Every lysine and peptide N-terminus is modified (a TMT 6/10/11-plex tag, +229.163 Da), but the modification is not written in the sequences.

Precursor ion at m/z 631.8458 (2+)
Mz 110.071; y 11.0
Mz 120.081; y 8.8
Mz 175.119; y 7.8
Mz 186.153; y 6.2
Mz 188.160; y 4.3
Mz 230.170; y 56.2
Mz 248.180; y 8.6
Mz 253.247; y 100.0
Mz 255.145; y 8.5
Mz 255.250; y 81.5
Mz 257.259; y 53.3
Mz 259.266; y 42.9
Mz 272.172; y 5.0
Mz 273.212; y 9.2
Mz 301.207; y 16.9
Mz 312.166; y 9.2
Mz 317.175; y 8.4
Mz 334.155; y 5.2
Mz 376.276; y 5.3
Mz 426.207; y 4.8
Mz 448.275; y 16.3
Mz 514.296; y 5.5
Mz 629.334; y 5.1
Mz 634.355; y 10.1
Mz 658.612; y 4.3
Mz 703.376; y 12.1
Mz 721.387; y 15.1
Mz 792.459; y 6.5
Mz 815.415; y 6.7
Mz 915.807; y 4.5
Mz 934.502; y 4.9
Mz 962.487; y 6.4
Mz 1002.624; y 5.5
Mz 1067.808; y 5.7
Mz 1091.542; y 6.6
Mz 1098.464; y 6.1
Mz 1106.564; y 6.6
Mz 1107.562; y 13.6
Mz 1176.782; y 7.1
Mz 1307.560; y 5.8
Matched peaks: 120.081 (imm(F)), 175.119 (y1), 230.170 (tag ion), 255.145 (y2-NH3), 272.172 (y2), 273.212 (a1), 301.207 (b1), 312.166 (y3-NH3), 426.207 (y4-NH3), 448.275 (b2), 629.334 (y6), 634.355 (b3), 703.376 (b4-H2O), 721.387 (b4), 815.415 (y7), 934.502 (b6), 962.487 (y8)
Match: AFWSVNGPR
Assignment confidence: 0.99
Chemical formula: C56[13C]4H88N15[15N]O14 | Theoretical neutral mass: 1261.6770 Da | Precursor error: +0.0 ppm | Matched intensity: 33% | Backbone bonds with an ion: 7 of 8 | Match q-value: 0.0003 | From protein: Protein HGH1 homolog (KIW84_043964, A0A9D5APS1) | Location: 288-296 | Observed mass: 1261.677 Da | Residues the ladder does not order: V5-N6

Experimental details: Sample from Lathyrus oleraceus subsp. oleraceus. Protein isolate from pea seeds, TMT labelling, fractionation into 8 fractions per plex, LC-MS/MS on Q Exactive. Recorded for this sample: material: seed protein isolate. Proteolysis was carried out with trypsin. The experiment used Q Exactive as its mass spectrometer.